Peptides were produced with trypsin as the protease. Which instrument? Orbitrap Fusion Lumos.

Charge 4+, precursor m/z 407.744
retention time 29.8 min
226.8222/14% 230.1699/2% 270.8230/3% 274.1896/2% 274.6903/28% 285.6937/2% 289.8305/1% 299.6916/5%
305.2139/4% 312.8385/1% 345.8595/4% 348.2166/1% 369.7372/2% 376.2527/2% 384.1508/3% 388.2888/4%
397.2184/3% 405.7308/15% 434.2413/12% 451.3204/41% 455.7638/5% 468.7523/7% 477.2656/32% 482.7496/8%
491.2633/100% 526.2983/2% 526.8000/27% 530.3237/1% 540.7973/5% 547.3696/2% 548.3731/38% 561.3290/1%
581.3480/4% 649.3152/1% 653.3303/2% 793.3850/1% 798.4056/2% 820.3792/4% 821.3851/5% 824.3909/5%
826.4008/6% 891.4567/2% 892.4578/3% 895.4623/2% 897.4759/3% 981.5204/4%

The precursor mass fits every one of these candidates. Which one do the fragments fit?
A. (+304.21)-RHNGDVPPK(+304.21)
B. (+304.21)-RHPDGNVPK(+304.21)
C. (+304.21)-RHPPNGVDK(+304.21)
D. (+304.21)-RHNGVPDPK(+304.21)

(+304.21)-RHPDGNVPK(+304.21), labeled B. b and y ions that find a matching peak: 5 for A, 12 for B, 3 for C and 5 for D.

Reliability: 99%
Peak annotations:
451.3204	y1
548.3731	y2
274.6903	y2++
299.6916	b2++
348.2166	b3++
405.7308	b4++
270.8230	b4+++
434.2413	b5++
289.8305	b5+++
981.5204	b6
491.2633	b6++
540.7973	b7++
581.3480	b2-NH3
397.2184	b4-NH3++
482.7496	b6-NH3++
384.1508	internal PDGN
305.2139	intact tag